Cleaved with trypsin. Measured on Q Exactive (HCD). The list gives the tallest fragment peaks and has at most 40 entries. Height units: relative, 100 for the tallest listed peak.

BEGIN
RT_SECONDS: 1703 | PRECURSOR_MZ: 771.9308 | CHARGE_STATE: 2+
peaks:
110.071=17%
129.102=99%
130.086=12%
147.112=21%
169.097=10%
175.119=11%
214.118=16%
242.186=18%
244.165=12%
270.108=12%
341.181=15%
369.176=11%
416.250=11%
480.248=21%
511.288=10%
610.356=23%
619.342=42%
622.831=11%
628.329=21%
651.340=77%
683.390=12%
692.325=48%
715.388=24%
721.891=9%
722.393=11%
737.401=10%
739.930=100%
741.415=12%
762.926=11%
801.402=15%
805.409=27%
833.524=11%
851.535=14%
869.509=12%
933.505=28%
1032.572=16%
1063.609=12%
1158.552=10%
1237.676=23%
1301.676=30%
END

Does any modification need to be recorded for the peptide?
Reportable modification: yes; oxidation on M11.

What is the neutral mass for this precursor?
1541.847 Da, which is the difference m/z − 1.00728 multiplied by 2.

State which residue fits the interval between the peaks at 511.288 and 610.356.
For a gap of 99.068, the match is valine (V), with residue mass 99.068.

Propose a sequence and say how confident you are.
LKGPDVKLPDM[Oxidation]SVK - 0.99

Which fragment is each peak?
y1-H2O: 129.102
y1-NH3: 130.086
y1: 147.112
b2: 242.186
internal GPD: 270.108
internal GPDV: 369.176
y4-CH4SO: 416.250
y4: 480.248
b5: 511.288
b6: 610.356
y12-CH4SO 2+: 619.342
y11 2+: 622.831
y6-CH4SO: 628.329
y12 2+: 651.340
y13-CH4SO 2+: 683.390
y6: 692.325
y13 2+: 715.388
precursor-CH4SO 2+: 739.930
y7-CH4SO: 741.415
precursor-H2O 2+: 762.926
y7: 805.409
b8-H2O: 833.524
b8: 851.535
y8-CH4SO: 869.509
y8: 933.505
y9: 1032.572
b10: 1063.609
y12-CH4SO: 1237.676
y12: 1301.676

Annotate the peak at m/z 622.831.
What appears at m/z 622.831 is y11 2+, namely the last 11 residues (PDVKLPDMSVK), charge 2+.

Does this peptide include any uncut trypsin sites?
The count is 2, after K2 and K7.